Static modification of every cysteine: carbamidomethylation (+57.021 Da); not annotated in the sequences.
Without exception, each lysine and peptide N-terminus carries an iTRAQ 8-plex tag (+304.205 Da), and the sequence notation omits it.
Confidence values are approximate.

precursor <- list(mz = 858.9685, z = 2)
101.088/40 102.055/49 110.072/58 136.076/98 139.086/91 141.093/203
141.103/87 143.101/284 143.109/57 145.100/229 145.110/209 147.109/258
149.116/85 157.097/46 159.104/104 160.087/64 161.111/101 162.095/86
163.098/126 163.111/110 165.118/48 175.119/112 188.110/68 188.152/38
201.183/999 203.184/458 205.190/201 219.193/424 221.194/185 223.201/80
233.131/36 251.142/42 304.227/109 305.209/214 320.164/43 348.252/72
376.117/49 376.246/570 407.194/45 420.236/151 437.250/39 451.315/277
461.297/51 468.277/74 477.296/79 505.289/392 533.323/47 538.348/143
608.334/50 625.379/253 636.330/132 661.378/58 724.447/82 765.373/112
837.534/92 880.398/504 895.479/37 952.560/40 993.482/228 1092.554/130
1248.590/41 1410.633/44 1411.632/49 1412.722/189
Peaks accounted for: y1 +K 451.315 | y2 +S 538.348 | y3 +S 625.379 | y4 +V 724.447 | y5 +L 837.534 | y6 +D 952.560 | b1 +A 376.246 | b2 +E 505.289 | b3 +M 636.330 | b4 +E 765.373 | b5 +D 880.398 | b6 +L 993.482 | b7 +V 1092.554 | b9-H2O 1248.590 | a1 348.252 | a2 477.296 | a3 608.334 | int(MED) 376.117 | imm E 102.055 | intact tag 305.209
Top candidate: AEMEDLVSSK
Certainty: very strong
Close rivals: none close
Modified residues: only the fixed ones; Formula: C59[13C]14H125N17[15N]2O25S; Theoretical neutral mass: 1715.9225 Da; Organism: Homo sapiens; Order taken from the database: none

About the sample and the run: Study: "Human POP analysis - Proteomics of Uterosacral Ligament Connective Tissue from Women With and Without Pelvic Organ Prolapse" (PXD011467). The sample is from Homo sapiens. Experimental condition: material: uterosacral ligament connective tissue. Proteolysis was carried out with trypsin. The data come from Q Exactive.